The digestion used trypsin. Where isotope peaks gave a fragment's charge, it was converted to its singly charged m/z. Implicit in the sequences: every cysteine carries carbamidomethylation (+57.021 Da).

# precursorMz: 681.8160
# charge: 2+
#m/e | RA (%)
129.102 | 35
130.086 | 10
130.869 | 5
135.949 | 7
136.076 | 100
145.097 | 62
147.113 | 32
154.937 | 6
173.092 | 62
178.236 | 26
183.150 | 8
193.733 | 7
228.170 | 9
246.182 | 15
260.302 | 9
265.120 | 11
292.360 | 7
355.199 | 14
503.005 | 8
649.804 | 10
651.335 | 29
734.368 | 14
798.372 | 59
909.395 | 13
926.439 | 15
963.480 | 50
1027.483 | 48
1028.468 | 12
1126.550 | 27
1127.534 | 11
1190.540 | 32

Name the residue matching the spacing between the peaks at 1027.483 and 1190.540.
The step is 163.057; tyrosine (Y) has residue mass 163.063 and matches it.

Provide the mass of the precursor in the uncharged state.
(m/z − 1.00728) × 2 = 1361.617 Da.

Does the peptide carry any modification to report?
Yep: oxidation on M6.

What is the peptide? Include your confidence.
TAYTQM(ox)FEEVK (0.99)

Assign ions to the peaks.
y1-H2O: 129.102
y1-NH3: 130.086
immonium Y: 136.076
a2: 145.097
y1: 147.113
b2: 173.092
y2-H2O: 228.170
y2: 246.182
YT internal: 265.120
y5: 651.335
y6-CH4SO: 734.368
y6: 798.372
y8-CH4SO: 963.480
y8: 1027.483
y9-CH4SO: 1126.550
y9: 1190.540

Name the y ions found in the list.
y1, y2, y5, y6, y8 and y9.